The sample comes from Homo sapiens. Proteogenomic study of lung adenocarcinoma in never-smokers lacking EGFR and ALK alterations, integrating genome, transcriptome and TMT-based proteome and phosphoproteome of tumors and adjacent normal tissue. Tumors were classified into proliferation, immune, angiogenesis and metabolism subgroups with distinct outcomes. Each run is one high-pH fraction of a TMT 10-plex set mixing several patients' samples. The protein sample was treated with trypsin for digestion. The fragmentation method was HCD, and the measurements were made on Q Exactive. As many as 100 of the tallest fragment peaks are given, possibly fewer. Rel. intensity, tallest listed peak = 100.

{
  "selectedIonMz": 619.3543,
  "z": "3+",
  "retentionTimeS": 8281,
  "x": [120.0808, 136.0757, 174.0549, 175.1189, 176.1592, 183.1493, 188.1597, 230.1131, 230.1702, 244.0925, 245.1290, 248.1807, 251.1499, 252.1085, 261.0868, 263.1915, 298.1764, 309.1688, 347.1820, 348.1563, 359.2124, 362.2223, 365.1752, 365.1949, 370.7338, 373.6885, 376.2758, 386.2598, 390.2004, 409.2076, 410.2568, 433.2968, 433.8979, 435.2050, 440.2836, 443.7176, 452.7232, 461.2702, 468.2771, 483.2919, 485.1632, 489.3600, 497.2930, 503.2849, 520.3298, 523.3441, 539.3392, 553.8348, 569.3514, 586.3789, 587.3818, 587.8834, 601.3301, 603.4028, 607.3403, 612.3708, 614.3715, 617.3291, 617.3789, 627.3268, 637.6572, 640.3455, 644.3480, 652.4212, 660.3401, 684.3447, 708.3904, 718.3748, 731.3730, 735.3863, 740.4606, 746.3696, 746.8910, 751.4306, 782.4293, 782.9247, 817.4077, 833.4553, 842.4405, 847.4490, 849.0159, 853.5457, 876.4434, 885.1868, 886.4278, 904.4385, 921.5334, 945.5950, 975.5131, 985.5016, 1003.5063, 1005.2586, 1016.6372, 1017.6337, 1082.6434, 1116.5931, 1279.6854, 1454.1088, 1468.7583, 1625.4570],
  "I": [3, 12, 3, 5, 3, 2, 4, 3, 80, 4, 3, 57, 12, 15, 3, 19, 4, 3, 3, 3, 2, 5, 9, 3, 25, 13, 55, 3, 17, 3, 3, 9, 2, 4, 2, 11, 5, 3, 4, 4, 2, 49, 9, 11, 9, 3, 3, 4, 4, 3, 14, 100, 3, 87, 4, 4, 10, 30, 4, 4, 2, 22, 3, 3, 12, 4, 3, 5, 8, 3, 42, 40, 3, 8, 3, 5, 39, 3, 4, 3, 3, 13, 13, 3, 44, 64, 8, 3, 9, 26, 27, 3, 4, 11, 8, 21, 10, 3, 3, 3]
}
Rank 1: [TMT6plex]-C[Carbamidomethyl]LNEASVLHNLK[TMT6plex] (prob. 0.99)
Modifications: a TMT 6/10/11-plex tag on the N-terminus, carbamidomethylation on C1 and a TMT 6/10/11-plex tag on K12 | Calculated monoisotopic mass: 1855.0391 Da | Error: +1.0 ppm | Cleavages seen: 11 of 11 | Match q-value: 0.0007 | Order not shown by the fragments: none
Annotated peaks:
y1 376.2758
y2 489.3600
y3 603.4028
y4 740.4606
y4²⁺ 370.7338
y5 853.5457
y7²⁺ 520.3298
b1 390.2004
b2 503.2849
b3 617.3291
b4 746.3696
b5 817.4077
b6 904.4385
b7 1003.5063
b8 1116.5931
b9²⁺ 627.3268
b10²⁺ 684.3447
y3-NH3 586.3789
y4-NH3²⁺ 362.2223
b6-H2O 886.4278
b7-H2O 985.5016
a4 718.3748
a6 876.4434
a7 975.5131
int(NE) 244.0925
int(LH) 251.1499
int(HN) 252.1085
int(LHN) 365.1949
tag ion 230.1702